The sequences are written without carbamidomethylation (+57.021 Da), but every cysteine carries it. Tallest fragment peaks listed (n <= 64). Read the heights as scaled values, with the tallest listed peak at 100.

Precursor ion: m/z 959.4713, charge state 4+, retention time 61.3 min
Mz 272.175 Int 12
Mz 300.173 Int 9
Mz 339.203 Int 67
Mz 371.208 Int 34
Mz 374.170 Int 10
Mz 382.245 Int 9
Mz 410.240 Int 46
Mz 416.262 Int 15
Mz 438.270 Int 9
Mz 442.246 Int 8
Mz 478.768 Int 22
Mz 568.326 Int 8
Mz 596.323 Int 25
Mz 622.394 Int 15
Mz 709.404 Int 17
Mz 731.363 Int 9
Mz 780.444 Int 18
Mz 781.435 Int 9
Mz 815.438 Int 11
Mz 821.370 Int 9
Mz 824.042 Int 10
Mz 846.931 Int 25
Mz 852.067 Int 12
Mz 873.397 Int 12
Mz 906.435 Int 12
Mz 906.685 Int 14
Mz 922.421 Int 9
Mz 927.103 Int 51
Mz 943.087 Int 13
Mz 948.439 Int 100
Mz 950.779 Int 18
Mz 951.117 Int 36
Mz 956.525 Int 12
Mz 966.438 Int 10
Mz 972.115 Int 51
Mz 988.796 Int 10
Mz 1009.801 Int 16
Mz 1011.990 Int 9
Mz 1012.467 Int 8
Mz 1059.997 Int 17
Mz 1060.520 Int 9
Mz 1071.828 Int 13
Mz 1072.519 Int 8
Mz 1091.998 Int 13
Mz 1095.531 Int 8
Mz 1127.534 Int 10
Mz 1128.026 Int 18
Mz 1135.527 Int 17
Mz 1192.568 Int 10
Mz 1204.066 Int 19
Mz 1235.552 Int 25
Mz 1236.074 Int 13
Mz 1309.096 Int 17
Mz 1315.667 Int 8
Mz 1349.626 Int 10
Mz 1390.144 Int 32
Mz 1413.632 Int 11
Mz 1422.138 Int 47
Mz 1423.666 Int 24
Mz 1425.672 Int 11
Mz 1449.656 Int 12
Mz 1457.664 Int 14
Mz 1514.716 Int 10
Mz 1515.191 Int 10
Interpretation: VLPQLAWLAPEFSEACSQDKFM(+15.99)QADASRPEGLAR (strong)
Precursor error: +1.4 ppm
Share of listed intensity explained: 63%
Bond coverage: 14 of 33
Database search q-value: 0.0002
Protein match: NAD-dependent epimerase/dehydratase domain-containing protein (FUG_LOCUS257649, A0A2H3FTY9)
Position in protein: 39-72
Taxon: Gibberella zeae
Precursor neutral mass: 3833.856 Da
Order not fixed by the main ion series: V1-L2, P3-Q4, L5-A6, P10-E11, S13-E14, S17-D19, K20-D25, A26-E30, G31-R34
Fragment ions:
Mz 272.175 Int 12 [none]
Mz 300.173 Int 9 [none]
Mz 339.203 Int 67 [internal-LPQ]
Mz 371.208 Int 34 [internal-LAW]
Mz 374.170 Int 10 [internal-PEF]
Mz 382.245 Int 9 [none]
Mz 410.240 Int 46 [internal-PQLA]
Mz 416.262 Int 15 [y(4)]
Mz 438.270 Int 9 [b(4)]
Mz 442.246 Int 8 [internal-AWLA]
Mz 478.768 Int 22 [y(9)++]
Mz 568.326 Int 8 [none]
Mz 596.323 Int 25 [internal-PQLAW]
Mz 622.394 Int 15 [b(6)]
Mz 709.404 Int 17 [internal-PQLAWL]
Mz 731.363 Int 9 [none]
Mz 780.444 Int 18 [y(7)-H2O]
Mz 781.435 Int 9 [y(7)-NH3]
Mz 815.438 Int 11 [none]
Mz 821.370 Int 9 [none]
Mz 824.042 Int 10 [y(22)+++]
Mz 846.931 Int 25 [y(15)++]
Mz 852.067 Int 12 [none]
Mz 873.397 Int 12 [none]
Mz 906.435 Int 12 [y(32)++++]
Mz 906.685 Int 14 [y(32)++++ 13C]
Mz 922.421 Int 9 [none]
Mz 927.103 Int 51 [none]
Mz 943.087 Int 13 [none]
Mz 948.439 Int 100 [y(25)+++]
Mz 950.779 Int 18 [none]
Mz 951.117 Int 36 [none]
Mz 956.525 Int 12 [y(9)]
Mz 966.438 Int 10 [none]
Mz 972.115 Int 51 [y(26)+++]
Mz 988.796 Int 10 [none]
Mz 1009.801 Int 16 [y(27)+++]
Mz 1011.990 Int 9 [y(18)++]
Mz 1012.467 Int 8 [none]
Mz 1059.997 Int 17 [none]
Mz 1060.520 Int 9 [none]
Mz 1071.828 Int 13 [y(28)+++]
Mz 1072.519 Int 8 [none]
Mz 1091.998 Int 13 [y(19)++]
Mz 1095.531 Int 8 [none]
Mz 1127.534 Int 10 [y(20)++]
Mz 1128.026 Int 18 [y(20)++ 13C]
Mz 1135.527 Int 17 [none]
Mz 1192.568 Int 10 [none]
Mz 1204.066 Int 19 [none]
Mz 1235.552 Int 25 [y(22)++]
Mz 1236.074 Int 13 [none]
Mz 1309.096 Int 17 [y(23)++]
Mz 1315.667 Int 8 [none]
Mz 1349.626 Int 10 [none]
Mz 1390.144 Int 32 [y(25)-CH4SO++]
Mz 1413.632 Int 11 [y(25)-NH3++]
Mz 1422.138 Int 47 [y(25)++]
Mz 1423.666 Int 24 [none]
Mz 1425.672 Int 11 [none]
Mz 1449.656 Int 12 [none]
Mz 1457.664 Int 14 [y(26)++]
Mz 1514.716 Int 10 [none]
Mz 1515.191 Int 10 [none]

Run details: The biological source of the sample is Fusarium graminearum. Conditions of this sample: extract: stress granule-enriched fraction. Enzyme: trypsin. Acquired on Q Exactive.